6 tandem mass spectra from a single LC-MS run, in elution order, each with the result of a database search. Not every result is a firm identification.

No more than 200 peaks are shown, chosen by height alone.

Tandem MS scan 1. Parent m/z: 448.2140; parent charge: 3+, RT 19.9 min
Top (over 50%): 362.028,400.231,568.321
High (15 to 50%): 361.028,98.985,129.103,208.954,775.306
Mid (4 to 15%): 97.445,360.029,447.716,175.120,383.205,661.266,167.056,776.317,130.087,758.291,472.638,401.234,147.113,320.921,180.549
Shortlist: {"TREC[Carbamidomethyl]NNPAPQR": "85%", "none of these": "15%"}
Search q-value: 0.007; Measured neutral mass: 1341.620 Da
Fragment annotation: y1 (175.12), y3-17 (383.21), y3 (400.23), y3 13C (401.23), y5 (568.32), b5 (661.27), b6-17 (758.29), b6 (775.31)

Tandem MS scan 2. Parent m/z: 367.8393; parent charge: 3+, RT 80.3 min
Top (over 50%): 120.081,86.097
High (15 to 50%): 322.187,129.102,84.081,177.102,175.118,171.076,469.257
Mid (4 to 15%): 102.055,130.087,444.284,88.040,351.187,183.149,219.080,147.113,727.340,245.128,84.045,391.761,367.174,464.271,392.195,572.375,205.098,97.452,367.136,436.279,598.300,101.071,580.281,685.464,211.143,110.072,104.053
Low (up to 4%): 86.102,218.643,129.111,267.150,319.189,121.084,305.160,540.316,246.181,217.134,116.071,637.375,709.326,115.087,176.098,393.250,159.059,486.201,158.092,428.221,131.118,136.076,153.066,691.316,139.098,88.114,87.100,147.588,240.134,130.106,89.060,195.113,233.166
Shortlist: {"DMKEEFFR": "99%"}
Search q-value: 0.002; Protein: Cytoadherence linked asexual protein, putative (PBANKA_1400600, A0A509APX9); Measured neutral mass: 1100.496 Da
Fragment annotation: imm. E-18 (84.05), imm. K-17 (84.08), a1 (88.04), imm. E (102.06), imm. M (104.05), imm. F (120.08), imm. F 13C (121.08), y1-17 (158.09), y1 (175.12), a2 (219.08), y2-17 (305.16), y2 (322.19), y6(2+) (428.22), y3 (469.26), b4-18 (486.20), y4-18 (580.28), y4 (598.30), y5-18 (709.33), y5 (727.34)

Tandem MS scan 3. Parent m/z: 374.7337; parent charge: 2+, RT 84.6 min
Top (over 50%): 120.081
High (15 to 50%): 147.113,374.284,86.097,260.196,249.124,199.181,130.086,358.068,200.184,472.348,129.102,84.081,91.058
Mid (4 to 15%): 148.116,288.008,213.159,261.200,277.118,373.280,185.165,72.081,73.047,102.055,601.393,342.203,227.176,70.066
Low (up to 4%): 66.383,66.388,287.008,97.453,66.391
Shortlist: unassigned
Measured neutral mass: 747.453 Da

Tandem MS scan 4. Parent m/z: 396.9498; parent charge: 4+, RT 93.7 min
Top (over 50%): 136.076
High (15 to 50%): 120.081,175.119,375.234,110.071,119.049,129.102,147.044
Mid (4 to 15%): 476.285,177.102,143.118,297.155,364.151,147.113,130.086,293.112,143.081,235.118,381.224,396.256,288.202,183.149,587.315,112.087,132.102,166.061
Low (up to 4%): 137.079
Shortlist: no reliable match
Measured neutral mass: 1583.770 Da

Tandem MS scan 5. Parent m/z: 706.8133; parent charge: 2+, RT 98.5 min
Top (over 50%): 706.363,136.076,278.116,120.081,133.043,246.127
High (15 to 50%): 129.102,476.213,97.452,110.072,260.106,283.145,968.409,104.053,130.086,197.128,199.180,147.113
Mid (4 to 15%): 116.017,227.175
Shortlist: no confident match
Measured neutral mass: 1411.612 Da

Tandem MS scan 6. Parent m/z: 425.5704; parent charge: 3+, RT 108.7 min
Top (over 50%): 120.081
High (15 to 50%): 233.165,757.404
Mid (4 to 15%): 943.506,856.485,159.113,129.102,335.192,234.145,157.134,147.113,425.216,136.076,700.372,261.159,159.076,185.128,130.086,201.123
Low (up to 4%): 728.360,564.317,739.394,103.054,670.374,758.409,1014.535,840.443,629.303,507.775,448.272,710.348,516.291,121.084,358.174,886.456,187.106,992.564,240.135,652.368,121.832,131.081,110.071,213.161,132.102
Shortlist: no peptide assigned
Measured neutral mass: 1273.689 Da

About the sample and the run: The enzyme used for digestion was trypsin. Recorded on Q Exactive Plus.